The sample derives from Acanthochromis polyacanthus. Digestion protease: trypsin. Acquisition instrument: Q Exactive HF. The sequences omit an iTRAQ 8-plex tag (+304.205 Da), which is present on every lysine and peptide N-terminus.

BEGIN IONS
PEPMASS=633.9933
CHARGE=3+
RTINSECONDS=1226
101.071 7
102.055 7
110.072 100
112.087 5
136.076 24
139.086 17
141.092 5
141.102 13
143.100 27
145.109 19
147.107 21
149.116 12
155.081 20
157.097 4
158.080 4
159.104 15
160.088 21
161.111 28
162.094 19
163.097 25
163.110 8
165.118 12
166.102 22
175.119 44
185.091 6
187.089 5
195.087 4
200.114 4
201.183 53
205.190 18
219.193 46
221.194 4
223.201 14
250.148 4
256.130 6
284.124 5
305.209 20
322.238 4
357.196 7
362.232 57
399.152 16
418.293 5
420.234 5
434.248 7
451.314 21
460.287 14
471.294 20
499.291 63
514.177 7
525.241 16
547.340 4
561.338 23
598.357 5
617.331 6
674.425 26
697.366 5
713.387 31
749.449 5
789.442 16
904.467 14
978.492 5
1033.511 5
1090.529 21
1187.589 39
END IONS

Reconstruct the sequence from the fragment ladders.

The precursor sits at m/z 633.9933 with charge 3+, so the neutral mass is 1898.958 Da.

y series | from C-terminus | start H2O + H+ (19.018):
y1 175.119: +156.101 = R
y? 460.287: +285.168 = an unresolved gap
y? 561.338: +101.051 = T
y? 674.425: +113.087 = L/I
y? 789.442: +115.017 = D
y? 904.467: +115.025 = D
y? 1033.511: +129.044 = E
y? 1090.529: +57.018 = G
y? 1187.589: +97.060 = P
Interval from the last y ion to the full peptide (MH+): 712.38 = an unresolved gap

The b series is read from the N-terminus and starts from a proton (1.007):
b1 362.232: +361.225 = G with the terminal +304.21
b2 499.291: +137.059 = H
b3 598.357: +99.066 = V
b4 713.387: +115.030 = D

Result: GHVDPGEDDLT[285.168]R, incomplete where a mass is shown. L = Leu or Ile.

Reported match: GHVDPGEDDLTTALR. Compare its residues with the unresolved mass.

Gap 285.168 -> TAL (285.169)
The whole peptide comes to 1898.964 Da, against 1898.958 measured.

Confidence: confident, 99%
Assignments: {"Imm-E": 102.055, "Imm-H": 110.072, "Imm-R-NH3": 112.087, "int PG": 155.081, "y(1)": 175.119, "b(2)^2+": 250.148, "int PGE": 284.124, "tag ion": 305.209, "b(4)^2+": 357.196, "b(1)": 362.232, "int DPGE": 399.152, "y(4)": 460.287, "a(2)": 471.294, "b(2)": 499.291, "int PGEDD": 514.177, "y(5)": 561.338, "b(3)": 598.357, "y(6)": 674.425, "b(4)": 713.387, "y(7)": 789.442, "y(8)": 904.467, "b(7)-H2O": 978.492, "y(9)": 1033.511, "y(10)": 1090.529, "y(11)": 1187.589}